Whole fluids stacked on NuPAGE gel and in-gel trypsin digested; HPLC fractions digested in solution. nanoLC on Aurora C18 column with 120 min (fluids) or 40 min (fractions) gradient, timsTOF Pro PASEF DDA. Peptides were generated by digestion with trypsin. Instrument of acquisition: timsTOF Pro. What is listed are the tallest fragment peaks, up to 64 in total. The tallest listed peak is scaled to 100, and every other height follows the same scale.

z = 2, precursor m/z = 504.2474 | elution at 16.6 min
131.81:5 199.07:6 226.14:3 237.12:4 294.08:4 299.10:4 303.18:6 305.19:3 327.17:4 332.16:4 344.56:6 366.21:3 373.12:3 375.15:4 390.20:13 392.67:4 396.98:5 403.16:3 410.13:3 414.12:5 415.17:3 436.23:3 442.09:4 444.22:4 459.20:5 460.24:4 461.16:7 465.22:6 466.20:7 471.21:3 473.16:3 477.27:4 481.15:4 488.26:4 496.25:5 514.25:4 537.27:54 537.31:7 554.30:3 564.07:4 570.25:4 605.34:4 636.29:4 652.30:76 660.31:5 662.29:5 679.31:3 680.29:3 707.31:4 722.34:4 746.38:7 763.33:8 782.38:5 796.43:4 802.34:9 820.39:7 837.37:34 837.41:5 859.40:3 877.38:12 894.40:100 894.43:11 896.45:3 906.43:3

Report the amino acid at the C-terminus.
Arginine, R.

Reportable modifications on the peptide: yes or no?
No, there is none to report.

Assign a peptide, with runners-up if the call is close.
LGGQDFSQR, high, 99%

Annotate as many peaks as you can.
303.18: y2; 390.20: y3; 471.21: b5; 537.27: y4; 652.30: y5; 763.33: y6-NH3; 837.37: y7; 877.38: y8-NH3; 894.40: y8

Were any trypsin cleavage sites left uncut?
No missed sites.

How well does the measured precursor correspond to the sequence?
The error is -2.9 ppm, given a calculated m/z of 504.2489.

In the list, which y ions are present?
y2, y3, y4, y5, y7 and y8.